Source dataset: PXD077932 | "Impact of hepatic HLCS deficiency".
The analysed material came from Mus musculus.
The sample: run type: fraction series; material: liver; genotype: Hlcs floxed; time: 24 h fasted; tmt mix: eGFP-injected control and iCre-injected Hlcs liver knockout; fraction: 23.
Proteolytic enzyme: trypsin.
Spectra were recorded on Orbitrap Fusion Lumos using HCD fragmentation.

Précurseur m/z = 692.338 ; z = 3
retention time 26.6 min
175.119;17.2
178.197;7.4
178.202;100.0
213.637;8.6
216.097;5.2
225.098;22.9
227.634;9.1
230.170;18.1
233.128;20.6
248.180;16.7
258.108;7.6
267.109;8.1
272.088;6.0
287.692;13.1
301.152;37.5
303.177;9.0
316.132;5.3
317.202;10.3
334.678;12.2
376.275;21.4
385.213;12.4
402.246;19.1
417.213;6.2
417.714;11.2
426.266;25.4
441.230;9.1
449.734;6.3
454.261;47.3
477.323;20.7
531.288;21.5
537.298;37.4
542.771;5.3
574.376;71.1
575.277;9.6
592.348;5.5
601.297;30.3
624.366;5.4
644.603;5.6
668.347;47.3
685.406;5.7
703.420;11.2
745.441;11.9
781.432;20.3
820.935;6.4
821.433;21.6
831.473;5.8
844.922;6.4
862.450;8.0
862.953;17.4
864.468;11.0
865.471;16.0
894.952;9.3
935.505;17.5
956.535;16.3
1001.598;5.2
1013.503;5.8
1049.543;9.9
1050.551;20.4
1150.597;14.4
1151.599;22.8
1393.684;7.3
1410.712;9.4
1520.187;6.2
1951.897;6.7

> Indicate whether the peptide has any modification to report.
Affirmative: a TMT 6/10/11-plex tag on the N-terminus, oxidation on M3 and oxidation on M9.

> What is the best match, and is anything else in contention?
(+229.16)-SHM(+15.99)PYTNAM(+15.99)IHEVQR 99%

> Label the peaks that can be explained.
[(175.119, "y1"), (227.634, "b2++"), (230.170, "intact tag"), (301.152, "b3++"), (303.177, "y2"), (317.202, "b1"), (334.678, "y5++"), (402.246, "y3"), (426.266, "a2"), (454.261, "b2"), (531.288, "y4"), (537.298, "b3-CH4SO"), (601.297, "b3"), (668.347, "y5"), (781.432, "y6"), (864.468, "y7-CH4SO"), (935.505, "y8-CH4SO"), (1049.543, "y9-CH4SO"), (1150.597, "y10-CH4SO"), (1410.712, "y12-CH4SO")]

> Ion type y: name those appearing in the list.
y1, y2, y3, y4, y5 and y6.

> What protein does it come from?
Cytochrome P450 2C54 (Cyp2c54, Q6XVG2), residues 343 to 357.

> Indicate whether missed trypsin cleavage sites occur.
It has none.

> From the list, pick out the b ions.
b1, b2 and b3.